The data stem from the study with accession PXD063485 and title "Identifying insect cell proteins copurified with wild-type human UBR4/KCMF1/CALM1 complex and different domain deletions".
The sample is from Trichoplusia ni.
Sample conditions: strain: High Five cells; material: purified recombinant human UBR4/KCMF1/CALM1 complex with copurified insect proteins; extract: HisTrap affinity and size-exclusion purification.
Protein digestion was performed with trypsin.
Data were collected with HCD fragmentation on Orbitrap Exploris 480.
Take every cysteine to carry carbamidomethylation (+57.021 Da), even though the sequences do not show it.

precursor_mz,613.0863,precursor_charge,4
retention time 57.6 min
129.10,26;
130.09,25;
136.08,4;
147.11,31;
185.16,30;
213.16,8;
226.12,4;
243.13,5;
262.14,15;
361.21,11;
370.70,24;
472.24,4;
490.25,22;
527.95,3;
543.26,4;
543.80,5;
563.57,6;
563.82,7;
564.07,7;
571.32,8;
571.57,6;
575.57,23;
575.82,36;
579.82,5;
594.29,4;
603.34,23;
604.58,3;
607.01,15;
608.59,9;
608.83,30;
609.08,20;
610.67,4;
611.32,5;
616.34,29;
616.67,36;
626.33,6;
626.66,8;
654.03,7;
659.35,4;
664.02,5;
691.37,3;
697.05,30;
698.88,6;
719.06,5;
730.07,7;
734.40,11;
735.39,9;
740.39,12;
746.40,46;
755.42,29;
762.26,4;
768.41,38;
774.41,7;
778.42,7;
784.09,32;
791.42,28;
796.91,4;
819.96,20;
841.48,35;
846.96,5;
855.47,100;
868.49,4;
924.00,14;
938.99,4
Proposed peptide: VIGRAGSNINAIRSATGAHIEVDK
Confidence: secure
Modified residues: none
Chemical formula: C103H177N35O34
Theoretical neutral mass: 2448.3197 Da
Error: -1.5 ppm
Intensity explained: 75%
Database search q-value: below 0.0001
Source protein: Ankyrin repeat domain-containing protein 17 isoform X1 (LOC113496677, A0A7E5VUF2)
Taxon: Trichoplusia ni
Observed mass: 2448.316 Da
Peak annotations:
b(18)++: 855.47
y(22)+++: 746.40
b(23)+++: 768.41
b(19)+++ isotope: 616.67
y(23)+++: 784.09
y(1)+: 147.11
b(21)+++: 697.05
precursor-NH3++++: 608.83
a(2)+: 185.16
b(19)+++: 616.34
b(8)+: 755.42
y(15)++: 791.42
y(1)-H2O+: 129.10
y(1)-NH3+: 130.09
y(6)++: 370.70
y(5)+: 603.34
y(4)+: 490.25
b(17)++: 819.96
precursor-NH3++++ isotope: 609.08
y(2)+: 262.14
b(19)++: 924.00
y(6)+: 740.39
y(14)++: 734.40
y(3)+: 361.21
precursor-H2O++++: 608.59
b(2)+: 213.16
b(22)+++: 730.07
b(20)+++: 654.03
y(13)++: 698.88
b(18)-NH3++: 846.96
internal-IE: 243.13
y(4)-H2O+: 472.24
y(15)+++: 527.95